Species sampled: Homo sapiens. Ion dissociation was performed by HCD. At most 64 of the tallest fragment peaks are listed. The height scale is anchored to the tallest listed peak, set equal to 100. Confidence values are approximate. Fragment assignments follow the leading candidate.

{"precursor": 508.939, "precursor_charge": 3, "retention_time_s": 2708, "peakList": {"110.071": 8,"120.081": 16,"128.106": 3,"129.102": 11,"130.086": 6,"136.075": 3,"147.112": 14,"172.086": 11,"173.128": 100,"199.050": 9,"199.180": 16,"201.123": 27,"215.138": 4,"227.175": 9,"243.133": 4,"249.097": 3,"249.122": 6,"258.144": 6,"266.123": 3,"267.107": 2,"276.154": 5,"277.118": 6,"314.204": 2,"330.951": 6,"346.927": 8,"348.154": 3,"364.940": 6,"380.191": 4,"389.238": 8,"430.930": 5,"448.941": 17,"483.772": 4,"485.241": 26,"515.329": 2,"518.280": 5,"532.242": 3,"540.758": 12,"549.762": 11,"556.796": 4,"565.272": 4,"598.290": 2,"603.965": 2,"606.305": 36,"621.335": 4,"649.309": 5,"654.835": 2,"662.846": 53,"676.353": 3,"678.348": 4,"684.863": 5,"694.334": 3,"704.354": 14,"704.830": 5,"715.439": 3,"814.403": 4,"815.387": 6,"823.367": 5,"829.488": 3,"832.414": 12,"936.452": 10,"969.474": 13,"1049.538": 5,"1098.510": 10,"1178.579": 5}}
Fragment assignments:
imm(H) 110.071
y1-H2O 129.102
y1-NH3 130.086
y1 147.112
a2 173.128
int. LI-CO 199.180
b2 201.123
int. LE-CO 215.138
int. LI 227.175
int. LE 243.133
int. EH-H2O 249.097
y2-H2O 258.144
int. HQ 266.123
int. EH 267.107
y2 276.154
b3 314.204
int. LEH 380.191
y3 389.238
y7(2+) 485.241
y4 518.280
y8-H2O(2+) 540.758
y8(2+) 549.762
y9(2+) 606.305
y10(2+) 662.846
y5 704.354
y6-H2O 814.403
y6-NH3 815.387
y6 832.414
y7 969.474
y8 1098.510
Peptide: SLILEHQWELEK
ID confidence: almost certain, 99%
Calculated monoisotopic mass: 1523.7984 Da
Bond coverage: 10 of 11
Taxon: Homo sapiens
Stretches of unproven order: S1-L2